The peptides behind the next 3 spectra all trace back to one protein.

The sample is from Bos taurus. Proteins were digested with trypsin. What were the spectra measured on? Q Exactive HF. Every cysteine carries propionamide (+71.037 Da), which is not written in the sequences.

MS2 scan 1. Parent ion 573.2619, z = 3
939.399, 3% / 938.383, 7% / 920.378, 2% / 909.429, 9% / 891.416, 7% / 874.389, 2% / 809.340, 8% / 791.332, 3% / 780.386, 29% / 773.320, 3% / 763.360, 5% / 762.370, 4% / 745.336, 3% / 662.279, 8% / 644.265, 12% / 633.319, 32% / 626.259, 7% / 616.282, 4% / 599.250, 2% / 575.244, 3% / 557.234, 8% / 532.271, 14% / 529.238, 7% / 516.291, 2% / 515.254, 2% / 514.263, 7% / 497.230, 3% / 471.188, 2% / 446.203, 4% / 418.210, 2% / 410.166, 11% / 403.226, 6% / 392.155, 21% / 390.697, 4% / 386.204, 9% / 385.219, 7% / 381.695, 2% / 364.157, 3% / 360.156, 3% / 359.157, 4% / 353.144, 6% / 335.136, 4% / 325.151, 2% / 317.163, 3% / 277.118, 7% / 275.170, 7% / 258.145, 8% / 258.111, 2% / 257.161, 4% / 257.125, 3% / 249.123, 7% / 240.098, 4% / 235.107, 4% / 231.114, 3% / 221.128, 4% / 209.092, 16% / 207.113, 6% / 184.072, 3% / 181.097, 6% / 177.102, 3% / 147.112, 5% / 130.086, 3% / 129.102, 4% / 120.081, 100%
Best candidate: EPGSGFSFEFTEQQK
Probability: 0.99
Peak identities:
120.081: immonium F
129.102: y1-H2O
130.086: y1-NH3
147.112: y1
207.113: internal FS-CO
209.092: b2-H2O
221.128: internal FT-CO
231.114: internal FT-H2O
235.107: internal FS
249.123: internal FT
257.125: internal QQ
257.161: y2-H2O
258.145: y2-NH3
275.170: y2
277.118: internal FE
317.163: y5++
353.144: b4-H2O
359.157: internal TEQ
381.695: y6-H2O++
385.219: y3-H2O
386.204: y3-NH3
390.697: y6++
403.226: y3
410.166: b5-H2O
446.203: internal PGSGF
514.263: y4-H2O
532.271: y4
557.234: b6-H2O
575.244: b6
633.319: y5
644.265: b7-H2O
662.279: b7
762.370: y6-H2O
763.360: y6-NH3
780.386: y6
791.332: b8-H2O
809.340: b8
891.416: y7-H2O
909.429: y7
920.378: b9-H2O
938.383: b9

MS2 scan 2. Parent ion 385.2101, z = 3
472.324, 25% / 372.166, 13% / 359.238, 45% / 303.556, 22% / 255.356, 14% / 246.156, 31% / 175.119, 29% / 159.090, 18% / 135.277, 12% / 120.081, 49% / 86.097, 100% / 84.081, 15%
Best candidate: ANWYFLLAR
Probability: 0.99
Peak identities:
86.097: immonium L/I
120.081: immonium F
159.090: immonium W
175.119: y1
246.156: y2
359.238: y3
372.166: b3
472.324: y4

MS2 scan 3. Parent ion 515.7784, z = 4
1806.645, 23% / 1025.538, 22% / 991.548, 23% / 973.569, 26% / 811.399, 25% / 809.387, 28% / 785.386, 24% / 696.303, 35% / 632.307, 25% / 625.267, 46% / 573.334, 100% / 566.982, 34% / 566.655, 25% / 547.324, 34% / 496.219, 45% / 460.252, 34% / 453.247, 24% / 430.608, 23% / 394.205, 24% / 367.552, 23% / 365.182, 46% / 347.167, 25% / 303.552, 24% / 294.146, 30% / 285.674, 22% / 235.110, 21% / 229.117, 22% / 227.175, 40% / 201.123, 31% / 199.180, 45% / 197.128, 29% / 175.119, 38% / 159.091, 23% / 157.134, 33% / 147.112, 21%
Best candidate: LLIEHQGISFLLAEMAM[Oxidation]K
Probability: 0.98
Peak identities:
147.112: y1
199.180: a2
227.175: b2
294.146: y2
365.182: y3
496.219: y4
625.267: y5
632.307: y6-CH4SO
696.303: y6
809.387: y7
991.548: b9

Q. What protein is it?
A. Medium-chain specific acyl-CoA dehydrogenase, mitochondrial (ACADM, Q3SZB4).

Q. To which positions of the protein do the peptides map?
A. EPGSGFSFEFTEQQK (32-46), ANWYFLLAR (198-206), LLIEHQGISFLLAEMAMK (312-329).

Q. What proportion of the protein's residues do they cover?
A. Coverage 10% (42/421 residues).